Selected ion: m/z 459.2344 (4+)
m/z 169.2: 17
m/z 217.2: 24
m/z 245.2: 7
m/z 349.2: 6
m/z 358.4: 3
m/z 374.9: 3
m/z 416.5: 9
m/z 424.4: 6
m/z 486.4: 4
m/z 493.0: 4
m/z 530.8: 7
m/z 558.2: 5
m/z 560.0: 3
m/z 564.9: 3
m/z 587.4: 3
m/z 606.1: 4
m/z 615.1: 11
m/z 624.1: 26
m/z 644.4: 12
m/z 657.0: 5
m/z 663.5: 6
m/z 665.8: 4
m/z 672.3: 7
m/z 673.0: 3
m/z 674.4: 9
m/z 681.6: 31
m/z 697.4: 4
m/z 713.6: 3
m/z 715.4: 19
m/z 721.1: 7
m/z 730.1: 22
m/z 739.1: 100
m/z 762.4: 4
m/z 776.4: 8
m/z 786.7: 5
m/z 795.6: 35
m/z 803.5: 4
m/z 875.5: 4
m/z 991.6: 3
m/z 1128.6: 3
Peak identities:
y3 +TTK 349.2
y4 +H 486.4
y5 +T 587.4
y6 +G 644.4
y7 +A 715.4
y11^2 624.1
y11^3 416.5
y12^2 +D 681.6
y13^2 +D 739.1
y14^2 +L 795.6
b2 +LM 245.2
y7-H2O 697.4
y13-H2O^2 730.1
b12-H2O^2 665.8
a2 217.2
y11-H2O^2 or b11-H2O^2 615.1
Best hit: LMLDDERFVAGTHTTK [high, 99%]
Chemical formula: C79H128N22O26S
Explained intensity: 71%
Backbone bonds with an ion: 9 of 15
Measured neutral mass: 1832.908 Da

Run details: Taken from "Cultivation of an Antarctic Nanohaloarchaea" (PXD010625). Sample conditions: run type: fraction series; organism: Candidatus Nanohaloarchaeum antarcticus with Halorubrum lacusprofundi (enrichment co-culture); material: cells (whole cell protein extract); extract: SDS-PAGE gel slice, in-gel trypsin digest; fraction: gel slice 95-175 kDa. Cleavage enzyme: trypsin. Source instrument: Orbitrap Fusion Lumos. Fragment tolerance: 0.5 m/z.